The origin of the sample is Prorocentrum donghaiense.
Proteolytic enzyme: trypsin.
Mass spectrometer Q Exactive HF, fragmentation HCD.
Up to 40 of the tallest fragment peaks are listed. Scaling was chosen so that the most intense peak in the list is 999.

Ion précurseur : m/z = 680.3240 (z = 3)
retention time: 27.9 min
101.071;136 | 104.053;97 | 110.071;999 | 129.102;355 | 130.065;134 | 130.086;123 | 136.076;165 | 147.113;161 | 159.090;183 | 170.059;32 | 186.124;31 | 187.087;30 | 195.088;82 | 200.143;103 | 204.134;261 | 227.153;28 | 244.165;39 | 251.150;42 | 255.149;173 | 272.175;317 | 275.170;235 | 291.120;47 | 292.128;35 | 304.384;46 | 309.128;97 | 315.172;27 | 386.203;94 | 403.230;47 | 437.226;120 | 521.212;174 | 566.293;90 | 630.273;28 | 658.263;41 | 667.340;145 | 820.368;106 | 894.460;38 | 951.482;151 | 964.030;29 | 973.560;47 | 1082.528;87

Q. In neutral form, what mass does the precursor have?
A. 2037.950 Da. Working: subtract the proton mass 1.00728 from the m/z, then multiply by 3.

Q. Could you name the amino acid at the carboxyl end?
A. Lysine, symbol K.

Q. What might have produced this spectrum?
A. WLHGNPDHMGNITYQAGK 99%

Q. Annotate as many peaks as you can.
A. [(147.113, "y1"), (204.134, "y2"), (275.170, "y3"), (403.230, "y4"), (566.293, "y5"), (667.340, "y6"), (894.460, "y8"), (951.482, "y9"), (1082.528, "y10"), (437.226, "b3"), (820.368, "b7"), (630.273, "b11 2+"), (129.102, "y1-H2O"), (130.086, "y1-NH3"), (186.124, "y2-H2O"), (386.203, "y4-NH3"), (272.175, "a2"), (195.088, "internal HG"), (251.150, "internal LH"), (292.128, "internal YQ"), (309.128, "internal HGN"), (101.071, "imm. Q"), (104.053, "imm. M"), (110.071, "imm. H"), (136.076, "imm. Y"), (159.090, "imm. W")]

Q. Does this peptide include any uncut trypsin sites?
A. No site was missed.

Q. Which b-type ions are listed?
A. b3, b7 and b11.

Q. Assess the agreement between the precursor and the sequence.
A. Expected m/z 680.3233; deviation +1.1 ppm.

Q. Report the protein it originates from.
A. Uncharacterized protein (PCOR1329_LOCUS34936, A0ABN9T368, Prorocentrum cordatum), residues 174 to 191.